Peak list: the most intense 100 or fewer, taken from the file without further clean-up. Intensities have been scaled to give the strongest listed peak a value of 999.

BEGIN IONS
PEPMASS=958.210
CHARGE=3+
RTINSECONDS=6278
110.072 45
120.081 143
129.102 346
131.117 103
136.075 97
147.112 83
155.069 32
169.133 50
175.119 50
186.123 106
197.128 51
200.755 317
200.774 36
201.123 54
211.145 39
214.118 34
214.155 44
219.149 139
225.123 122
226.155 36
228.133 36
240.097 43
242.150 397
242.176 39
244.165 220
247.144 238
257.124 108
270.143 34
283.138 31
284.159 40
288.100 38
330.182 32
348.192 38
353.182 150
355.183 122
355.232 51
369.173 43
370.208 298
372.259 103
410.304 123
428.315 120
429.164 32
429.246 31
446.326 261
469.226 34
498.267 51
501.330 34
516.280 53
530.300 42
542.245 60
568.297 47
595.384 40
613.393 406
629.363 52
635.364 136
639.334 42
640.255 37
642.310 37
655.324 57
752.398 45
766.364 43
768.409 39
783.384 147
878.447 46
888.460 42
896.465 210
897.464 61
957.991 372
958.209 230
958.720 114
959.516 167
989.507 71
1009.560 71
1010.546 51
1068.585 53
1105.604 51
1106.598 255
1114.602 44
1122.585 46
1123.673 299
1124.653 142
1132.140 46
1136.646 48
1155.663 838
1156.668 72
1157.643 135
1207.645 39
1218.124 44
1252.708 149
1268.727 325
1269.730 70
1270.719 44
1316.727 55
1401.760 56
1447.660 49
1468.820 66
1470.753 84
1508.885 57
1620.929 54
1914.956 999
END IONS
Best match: LQQLQQAAEELIQQKPDLAEIIKPK - good, 90%
Modified residues: none | Theoretical neutral mass: 2871.6070 Da | Share of listed intensity explained: 21% | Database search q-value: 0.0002 | Observed mass: 2871.608 Da | Order taken from the database: L1-Q2, L4-K15, P16-I22
Assignments:
129.102,y1-H2O
147.112,y1
214.155,a2
225.123,b2-NH3
226.155,y2-H2O
242.150,b2
244.165,y2
353.182,b3-NH3
355.232,y3-NH3
370.208,b3
372.259,y3
958.209,p 3+
1123.673,y10

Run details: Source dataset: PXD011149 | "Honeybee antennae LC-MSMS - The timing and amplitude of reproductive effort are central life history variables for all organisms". The sample was sourced from Apis mellifera. The protein sample was treated with trypsin for digestion. Instrument of acquisition: Q Exactive.